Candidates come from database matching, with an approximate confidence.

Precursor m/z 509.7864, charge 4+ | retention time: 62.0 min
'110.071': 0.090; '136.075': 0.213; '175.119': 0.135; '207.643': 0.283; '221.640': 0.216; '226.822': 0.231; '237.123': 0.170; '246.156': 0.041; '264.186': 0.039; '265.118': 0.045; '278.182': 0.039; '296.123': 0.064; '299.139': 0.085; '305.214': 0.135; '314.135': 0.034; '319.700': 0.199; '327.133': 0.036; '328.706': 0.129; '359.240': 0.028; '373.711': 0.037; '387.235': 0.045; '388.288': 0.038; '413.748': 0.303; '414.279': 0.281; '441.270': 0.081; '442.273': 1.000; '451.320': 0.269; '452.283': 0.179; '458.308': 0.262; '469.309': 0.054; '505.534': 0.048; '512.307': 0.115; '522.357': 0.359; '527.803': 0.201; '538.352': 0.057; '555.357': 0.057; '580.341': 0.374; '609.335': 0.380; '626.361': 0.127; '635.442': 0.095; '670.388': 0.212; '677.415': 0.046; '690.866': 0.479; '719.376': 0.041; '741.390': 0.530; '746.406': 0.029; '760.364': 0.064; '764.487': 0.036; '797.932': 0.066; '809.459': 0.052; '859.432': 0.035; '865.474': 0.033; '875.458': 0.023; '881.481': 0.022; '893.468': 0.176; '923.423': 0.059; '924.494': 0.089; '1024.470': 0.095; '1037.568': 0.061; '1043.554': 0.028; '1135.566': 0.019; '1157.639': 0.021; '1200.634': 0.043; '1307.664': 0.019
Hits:
1. (tmtpro)-HITYYLDRPDVLAR (99%)
Modified residues: a TMTpro tag on the N-terminus
Mass error: -0.5 ppm
Backbone bonds with an ion: 11 of 13
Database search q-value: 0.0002
Precursor neutral mass: 2035.116 Da
Interpreted peaks: imm H (110.071), imm Y (136.075), y1 (175.119), b1^2 (221.640), int(TY-CO) (237.123), y2 (246.156), int(TY) (265.118), b2^2 (278.182), int(YY-CO) (299.139), tag ion (305.214), b3-H2O^2 (319.700), int(YY) (327.133), b3^2 (328.706), y3 (359.240), y7^2 (413.748), a1 (414.279), b1 (442.273), y4 (458.308), precursor-NH3^4 (505.534), y9^2 (527.803), b2 (555.357), y10^2 (609.335), y6 (670.388), y11^2 (690.866), y12^2 (741.390), y13^2 (797.932), y7-NH3 (809.459), y8-NH3 (924.494), y9-NH3 (1037.568), y10-NH3 (1200.634)

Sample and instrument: The protein sample was treated with trypsin for digestion. Measured on Orbitrap Fusion Lumos.